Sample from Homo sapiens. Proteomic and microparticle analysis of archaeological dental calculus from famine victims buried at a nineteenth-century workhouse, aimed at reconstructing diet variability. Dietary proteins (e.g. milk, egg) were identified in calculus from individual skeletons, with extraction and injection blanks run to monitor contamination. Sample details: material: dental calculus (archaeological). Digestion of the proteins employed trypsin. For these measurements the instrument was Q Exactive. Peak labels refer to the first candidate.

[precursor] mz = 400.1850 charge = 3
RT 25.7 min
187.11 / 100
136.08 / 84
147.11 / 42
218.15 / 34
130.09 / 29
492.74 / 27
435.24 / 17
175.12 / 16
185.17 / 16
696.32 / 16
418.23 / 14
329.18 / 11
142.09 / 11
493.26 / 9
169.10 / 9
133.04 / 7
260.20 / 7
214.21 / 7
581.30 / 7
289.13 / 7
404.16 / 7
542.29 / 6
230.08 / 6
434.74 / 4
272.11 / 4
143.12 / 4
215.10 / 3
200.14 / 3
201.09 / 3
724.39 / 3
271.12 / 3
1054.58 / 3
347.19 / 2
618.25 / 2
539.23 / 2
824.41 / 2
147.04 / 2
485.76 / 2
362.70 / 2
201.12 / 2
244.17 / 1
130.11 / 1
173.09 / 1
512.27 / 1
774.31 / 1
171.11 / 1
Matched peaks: 130.09 = y1-17, 133.04 = Imm-C(cam), 136.08 = Imm-Y, 147.11 = y1, 173.09 = int AE-28, 187.11 = a2, 200.14 = y2-18, 201.09 = int AE, 201.12 = y2-17, 215.10 = b2, 218.15 = y2, 289.13 = int C[+57.0215]K, 329.18 = y3-18, 347.19 = y3, 404.16 = int C[+57.0215]KN[+0.9840], 418.23 = y4, 581.30 = y5, 618.25 = b5, 696.32 = y6, 824.41 = y7
Call: DVC[+57.0215]KN[+0.9840]YAEAK
Assignment confidence: confident
Competing matches: -
Modifications: carbamidomethylation on C3 and deamidation on N5 | Calculated mass: 1197.5336 Da | Precursor error: -0.3 ppm | Intensity explained: 69% | Bond coverage: 8 of 9 | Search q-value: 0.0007 | Source protein: Albumin (ALB, P02768) | Species: Homo sapiens | Precursor neutral mass: 1197.533 Da | Residues whose order the peaks leave open: D1-V2